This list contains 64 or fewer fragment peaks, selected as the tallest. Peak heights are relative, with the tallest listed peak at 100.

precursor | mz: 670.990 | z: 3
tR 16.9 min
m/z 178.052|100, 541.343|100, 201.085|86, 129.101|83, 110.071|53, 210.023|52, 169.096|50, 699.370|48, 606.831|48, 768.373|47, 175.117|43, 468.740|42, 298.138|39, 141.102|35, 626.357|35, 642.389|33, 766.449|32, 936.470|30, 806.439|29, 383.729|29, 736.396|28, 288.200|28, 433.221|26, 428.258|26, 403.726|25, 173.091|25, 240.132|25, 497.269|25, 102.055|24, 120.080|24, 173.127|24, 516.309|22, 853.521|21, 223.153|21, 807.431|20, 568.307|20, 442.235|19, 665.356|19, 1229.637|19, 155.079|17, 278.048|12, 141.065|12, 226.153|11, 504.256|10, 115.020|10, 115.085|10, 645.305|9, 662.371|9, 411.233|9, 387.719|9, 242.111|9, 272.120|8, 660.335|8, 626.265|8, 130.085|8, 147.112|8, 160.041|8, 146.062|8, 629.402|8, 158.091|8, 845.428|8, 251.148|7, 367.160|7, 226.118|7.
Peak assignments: 201.085 = b2, 768.373 = b8, 468.740 = b10++, 936.470 = b10, 433.221 = b9++, 173.091 = a2, 240.132 = b5-H2O++, 497.269 = b5, 102.055 = imm. E, 568.307 = b6, 504.256 = b11++, 272.120 = b3
Call: AEAPKAEAPAAAAPAESTGTEA
ID confidence: favoured, 80%
Other possibilities: none of these, outside chance, 20%

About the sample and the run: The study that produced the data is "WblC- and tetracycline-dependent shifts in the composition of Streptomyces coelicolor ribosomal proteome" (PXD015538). The sample material stems from Streptomyces coelicolor A3(2). The sample: strain: A3(2); material: 70S ribosome fraction; genotype: wild type; treatment: untreated. The protein sample was treated with trypsin for digestion. Spectra were acquired by HCD fragmentation; the instrument was Q Exactive.